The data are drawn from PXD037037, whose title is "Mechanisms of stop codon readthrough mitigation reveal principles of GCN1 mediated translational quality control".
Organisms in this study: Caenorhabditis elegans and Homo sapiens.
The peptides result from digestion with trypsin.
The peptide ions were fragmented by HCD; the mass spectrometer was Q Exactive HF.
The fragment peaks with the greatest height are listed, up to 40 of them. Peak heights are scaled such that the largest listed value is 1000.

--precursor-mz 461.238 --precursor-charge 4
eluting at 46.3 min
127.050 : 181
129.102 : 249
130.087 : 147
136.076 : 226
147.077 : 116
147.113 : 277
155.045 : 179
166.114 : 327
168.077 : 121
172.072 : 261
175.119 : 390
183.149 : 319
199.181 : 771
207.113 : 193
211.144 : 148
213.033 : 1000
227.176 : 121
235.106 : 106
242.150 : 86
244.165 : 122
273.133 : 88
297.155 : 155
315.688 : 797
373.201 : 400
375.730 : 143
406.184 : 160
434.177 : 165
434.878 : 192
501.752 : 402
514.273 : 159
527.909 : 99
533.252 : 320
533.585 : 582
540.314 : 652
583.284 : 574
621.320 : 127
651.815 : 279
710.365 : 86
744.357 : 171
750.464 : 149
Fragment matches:
y1+	175.119
y2++	166.114
y5++	315.688
y6++	373.201
y9++	501.752
y10++	583.284
y11++	651.815
y11+++	434.878
y13++	744.357
b2+	227.176
b5+	540.314
y4-NH3+	514.273
a2+	199.181
YA-CO internal	207.113
YA internal	235.106
IQ internal	242.150
immonium Y	136.076
Best candidate: LIQGQHYAADDVAERR
Chance of being right: 99%
Molecular formula: C78H124N26O26; Bonds covered: 9 of 15; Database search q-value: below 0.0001; Source protein: Spectrin alpha chain (spc-1, Q21408)